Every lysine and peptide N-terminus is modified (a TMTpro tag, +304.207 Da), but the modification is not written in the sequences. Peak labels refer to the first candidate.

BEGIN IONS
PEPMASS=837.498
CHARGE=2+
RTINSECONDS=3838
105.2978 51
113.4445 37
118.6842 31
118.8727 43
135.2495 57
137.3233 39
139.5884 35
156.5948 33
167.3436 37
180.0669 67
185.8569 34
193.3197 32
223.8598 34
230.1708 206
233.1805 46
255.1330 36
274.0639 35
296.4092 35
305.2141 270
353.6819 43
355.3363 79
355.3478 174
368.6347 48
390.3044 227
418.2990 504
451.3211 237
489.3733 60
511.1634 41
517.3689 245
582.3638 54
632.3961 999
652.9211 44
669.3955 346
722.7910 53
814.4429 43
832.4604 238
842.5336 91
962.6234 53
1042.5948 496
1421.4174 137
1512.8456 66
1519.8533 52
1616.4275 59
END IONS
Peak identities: intact tag = 305.2141, a1 = 390.3044, b1 = 418.2990, y1 = 451.3211, a2 = 489.3733, b2 = 517.3689, y2 = 582.3638, b3 = 632.3961, y3 = 669.3955, y4-H2O = 814.4429, y4 = 832.4604, b5 = 842.5336, y6 = 1042.5948
Sequence: LVDPLYSMK - 99%
Cleavages seen: 7 of 8 | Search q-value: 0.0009 | Neutral mass: 1672.981 Da

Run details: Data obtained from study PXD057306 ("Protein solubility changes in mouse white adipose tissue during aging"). The sample was obtained from Mus musculus. Proteins were subjected to digestion with trypsin. Note that the data were acquired on Q Exactive HF with HCD fragmentation.